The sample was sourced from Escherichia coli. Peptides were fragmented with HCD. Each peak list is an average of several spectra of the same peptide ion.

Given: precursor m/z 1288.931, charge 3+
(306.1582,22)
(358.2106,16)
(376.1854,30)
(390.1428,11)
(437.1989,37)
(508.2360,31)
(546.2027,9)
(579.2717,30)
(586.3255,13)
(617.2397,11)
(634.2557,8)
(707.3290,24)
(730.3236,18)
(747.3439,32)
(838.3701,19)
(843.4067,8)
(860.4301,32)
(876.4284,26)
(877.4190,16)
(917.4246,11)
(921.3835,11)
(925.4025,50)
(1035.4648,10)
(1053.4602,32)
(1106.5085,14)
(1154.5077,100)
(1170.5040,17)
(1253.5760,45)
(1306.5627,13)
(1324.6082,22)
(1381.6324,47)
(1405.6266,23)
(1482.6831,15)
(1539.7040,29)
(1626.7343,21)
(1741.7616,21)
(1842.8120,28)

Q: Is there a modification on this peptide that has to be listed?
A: Yes, the peptide carries oxidation on M3.

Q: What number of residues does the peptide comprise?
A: Residue count: 36.

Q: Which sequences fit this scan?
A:
* SGM[Oxidation]NPFLLDSEDVFIDLLTDSGTGAVTQSMQAAMMR, probability 98%

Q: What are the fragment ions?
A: 306.1582 y2 +MR, 437.1989 y3 +M, 508.2360 y4 +A, 579.2717 y5 +A, 707.3290 y6 +Q, 838.3701 y7 +M, 925.4025 y8 +S, 1053.4602 y9 +Q, 1154.5077 y10 +T, 1253.5760 y11 +V, 1324.6082 y12 +A, 1381.6324 y13 +G, 1482.6831 y14 +T, 1539.7040 y15 +G, 1626.7343 y16 +S, 1741.7616 y17 +D, 1842.8120 y18 +T, 876.4284 b8, 358.2106 internal-PFL, 376.1854 internal-FID, 586.3255 internal-PFLLD, 877.4190 b8 M+1

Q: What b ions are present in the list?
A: b8.

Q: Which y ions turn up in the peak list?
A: y2, y3, y4, y5, y6, y7, y8, y9, y10, y11, y12, y13, y14, y15, y16, y17 and y18.